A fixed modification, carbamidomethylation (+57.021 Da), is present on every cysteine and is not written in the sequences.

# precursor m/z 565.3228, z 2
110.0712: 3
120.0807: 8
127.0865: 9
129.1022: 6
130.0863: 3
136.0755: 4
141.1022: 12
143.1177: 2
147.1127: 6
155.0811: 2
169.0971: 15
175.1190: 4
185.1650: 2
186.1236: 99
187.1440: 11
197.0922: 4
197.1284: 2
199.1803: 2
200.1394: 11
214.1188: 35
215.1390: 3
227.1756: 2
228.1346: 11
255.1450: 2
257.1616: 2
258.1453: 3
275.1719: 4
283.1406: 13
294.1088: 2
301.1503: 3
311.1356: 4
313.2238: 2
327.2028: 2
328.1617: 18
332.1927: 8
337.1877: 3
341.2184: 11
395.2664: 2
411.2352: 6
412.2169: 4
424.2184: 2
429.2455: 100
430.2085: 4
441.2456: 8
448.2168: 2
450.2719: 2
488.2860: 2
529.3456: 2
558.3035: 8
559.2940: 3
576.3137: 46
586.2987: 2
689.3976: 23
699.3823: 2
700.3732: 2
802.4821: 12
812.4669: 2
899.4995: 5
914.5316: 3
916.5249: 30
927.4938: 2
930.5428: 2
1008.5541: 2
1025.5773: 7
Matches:
1. NVNLIFPGQK [0.99]
Formula: C52H84N14O14
Theoretical neutral mass: 1128.6291 Da
Bond coverage: 8 of 9
Residues whose order the peaks leave open: N1-V2
Assignments:
* 147.1127 = y1
* 275.1719 = y2
* 332.1927 = y3
* 429.2455 = y4
* 576.3137 = y5
* 689.3976 = y6
* 802.4821 = y7
* 916.5249 = y8
* 214.1188 = b2
* 328.1617 = b3
* 441.2456 = b4
* 129.1022 = y1-H2O
* 130.0863 = y1-NH3
* 257.1616 = y2-H2O
* 258.1453 = y2-NH3
* 411.2352 = y4-H2O
* 412.2169 = y4-NH3
* 899.4995 = y8-NH3
* 197.0922 = b2-NH3
* 311.1356 = b3-NH3
* 424.2184 = b4-NH3
* 186.1236 = a2
* 127.0865 = int. PG-CO
* 155.0811 = int. PG
* 199.1803 = int. LI-CO
* 200.1394 = int. NL-CO
* 227.1756 = int. LI
* 228.1346 = int. NL
* 283.1406 = int. PGQ
* 327.2028 = int. VNL
* 341.2184 = int. NLI
* 430.2085 = int. FPGQ
* 488.2860 = int. NLIF
* 120.0807 = imm. F

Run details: enzyme=trypsin. Peptides were fragmented with HCD and the spectra were recorded on Orbitrap Exploris 480.